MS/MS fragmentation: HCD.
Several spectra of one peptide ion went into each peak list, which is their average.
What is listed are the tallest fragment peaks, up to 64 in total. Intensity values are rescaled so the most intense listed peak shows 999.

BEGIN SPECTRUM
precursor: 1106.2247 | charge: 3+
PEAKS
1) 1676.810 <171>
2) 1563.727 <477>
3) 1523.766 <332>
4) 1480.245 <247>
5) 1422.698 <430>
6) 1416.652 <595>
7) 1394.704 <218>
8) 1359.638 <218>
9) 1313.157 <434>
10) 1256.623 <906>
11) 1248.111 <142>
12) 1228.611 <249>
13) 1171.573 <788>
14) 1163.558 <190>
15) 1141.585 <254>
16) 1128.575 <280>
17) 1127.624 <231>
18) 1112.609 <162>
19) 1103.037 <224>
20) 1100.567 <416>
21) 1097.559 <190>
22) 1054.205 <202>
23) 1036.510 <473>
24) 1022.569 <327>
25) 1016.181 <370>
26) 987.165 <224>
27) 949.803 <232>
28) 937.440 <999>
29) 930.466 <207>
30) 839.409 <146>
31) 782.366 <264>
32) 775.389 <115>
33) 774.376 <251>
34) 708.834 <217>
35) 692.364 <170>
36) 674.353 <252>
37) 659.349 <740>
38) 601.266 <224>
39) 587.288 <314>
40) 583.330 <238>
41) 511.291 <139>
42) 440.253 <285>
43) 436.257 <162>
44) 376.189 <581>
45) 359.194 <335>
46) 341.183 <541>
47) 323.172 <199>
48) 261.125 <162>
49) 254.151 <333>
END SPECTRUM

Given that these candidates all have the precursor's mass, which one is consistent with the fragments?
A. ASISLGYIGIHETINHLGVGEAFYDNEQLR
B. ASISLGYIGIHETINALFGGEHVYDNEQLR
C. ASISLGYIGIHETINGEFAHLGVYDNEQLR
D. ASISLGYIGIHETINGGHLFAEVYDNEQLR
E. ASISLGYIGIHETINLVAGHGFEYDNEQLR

The answer is B.

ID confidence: 0.99
Ion assignments: 659.349: y5+ | 774.376: y6+ | 937.440: y7+ | 1036.510: y8+ | 587.288: y9++ | 1359.638: y11+ | 1416.652: y12+ | 708.834: y12++ | 1563.727: y13+ | 782.366: y13++ | 1676.810: y14+ | 1103.037: y19++ | 1171.573: y20++ | 1256.623: y22++ | 1313.157: y23++ | 1394.704: y24++ | 359.194: b4+ | 692.364: b7+ | 1112.609: b11+ | 1248.111: y22-NH3++ | 254.151: b3-H2O+ | 341.183: b4-H2O+ | 511.291: b6-H2O+ | 674.353: b7-H2O+ | 775.389: y6+ M+1